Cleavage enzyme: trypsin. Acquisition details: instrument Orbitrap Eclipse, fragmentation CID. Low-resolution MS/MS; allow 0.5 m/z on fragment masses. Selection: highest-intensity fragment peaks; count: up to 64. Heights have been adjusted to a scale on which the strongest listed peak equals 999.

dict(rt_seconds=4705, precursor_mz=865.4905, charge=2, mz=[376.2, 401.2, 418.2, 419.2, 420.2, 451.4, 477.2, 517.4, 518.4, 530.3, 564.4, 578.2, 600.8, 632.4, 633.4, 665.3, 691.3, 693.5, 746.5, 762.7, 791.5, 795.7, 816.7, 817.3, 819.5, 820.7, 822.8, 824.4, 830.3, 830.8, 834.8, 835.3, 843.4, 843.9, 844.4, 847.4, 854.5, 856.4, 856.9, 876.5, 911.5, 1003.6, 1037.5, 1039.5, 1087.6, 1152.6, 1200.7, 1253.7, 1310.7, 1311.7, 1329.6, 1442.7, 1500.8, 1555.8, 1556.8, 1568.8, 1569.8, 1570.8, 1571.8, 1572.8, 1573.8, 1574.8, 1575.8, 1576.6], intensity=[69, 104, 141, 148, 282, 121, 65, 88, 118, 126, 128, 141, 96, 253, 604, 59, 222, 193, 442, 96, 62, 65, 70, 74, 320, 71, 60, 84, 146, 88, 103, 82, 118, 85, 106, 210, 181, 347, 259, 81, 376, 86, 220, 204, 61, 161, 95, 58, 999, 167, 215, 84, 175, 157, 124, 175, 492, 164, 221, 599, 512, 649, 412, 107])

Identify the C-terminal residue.
Arginine, i.e. R.

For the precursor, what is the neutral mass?
First m/z − 1.00728, then × 2: 1728.966 Da.

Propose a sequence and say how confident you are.
(+304.21)-DGTLQGPNLELLR
Chance of being right: 99%
Alternative assignments: none close

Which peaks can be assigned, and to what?
401.2 [y3]; 420.2 [b1]; 477.2 [b2]; 530.3 [y4]; 578.2 [b3]; 691.3 [b4]; 791.5 [a5]; 819.5 [b5]; 854.5 [y7]; 856.4 [prec-H2O++]; 876.5 [b6]; 911.5 [y8]; 1039.5 [y9]; 1087.6 [b8]; 1152.6 [y10]; 1200.7 [b9]; 1253.7 [y11]; 1310.7 [y12]; 1329.6 [b10]; 1442.7 [b11]; 1555.8 [b12]; 1556.8 [b12 iso1]

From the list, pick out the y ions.
y3, y4, y7, y8, y9, y10, y11 and y12.